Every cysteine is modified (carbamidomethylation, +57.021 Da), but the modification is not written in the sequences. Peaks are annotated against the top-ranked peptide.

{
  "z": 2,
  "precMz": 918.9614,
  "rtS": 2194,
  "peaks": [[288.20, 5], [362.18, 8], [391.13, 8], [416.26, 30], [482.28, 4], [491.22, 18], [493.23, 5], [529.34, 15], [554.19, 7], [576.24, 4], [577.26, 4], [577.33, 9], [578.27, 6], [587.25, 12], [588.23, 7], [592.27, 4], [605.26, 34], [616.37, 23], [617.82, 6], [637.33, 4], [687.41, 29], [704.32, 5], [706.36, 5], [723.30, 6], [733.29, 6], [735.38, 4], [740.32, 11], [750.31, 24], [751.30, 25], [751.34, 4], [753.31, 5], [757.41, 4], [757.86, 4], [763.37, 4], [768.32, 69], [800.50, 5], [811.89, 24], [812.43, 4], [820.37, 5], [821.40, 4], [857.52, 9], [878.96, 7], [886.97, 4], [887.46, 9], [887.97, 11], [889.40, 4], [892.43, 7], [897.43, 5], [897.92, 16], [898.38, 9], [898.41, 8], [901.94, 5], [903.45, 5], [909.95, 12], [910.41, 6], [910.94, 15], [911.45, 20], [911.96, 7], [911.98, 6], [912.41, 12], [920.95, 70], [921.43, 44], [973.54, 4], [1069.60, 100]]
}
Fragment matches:
- y2 +IR, 288.20
- y3 +Q, 416.26
- y4 +I, 529.34
- y5 +S, 616.37
- y6 +A, 687.41
- y7 +I, 800.50
- y8 +G, 857.52
- y10 +PD, 1069.60
- y14^2, 811.89
- b3 +TLM[+15.9949], 362.18
- b4 +E, 491.22
- b5 +N, 605.26
- b6 +Y, 768.32
- b5-H2O, 587.25
- b5-NH3, 588.23
- b6-CH4SO, 704.32
- b6-H2O, 750.31
- b6-NH3, 751.30
- a5, 577.26
- a6, 740.32
- parent-H2O^2, 909.95
- int M[+15.9949]EN, 391.13
- int M[+15.9949]ENY, 554.19
ID: TLM[+15.9949]ENYPDGIASIQIR [confident, 99%]
Formula: C79H129N21O27S
Cleavages seen: 12 of 15
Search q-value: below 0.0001
Measured neutral mass: 1835.908 Da

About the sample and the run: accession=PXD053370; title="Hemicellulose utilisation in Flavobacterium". Derived from Flavobacterium sp. F52. Peptides were generated by digestion with trypsin. The peptides were measured on Orbitrap Fusion.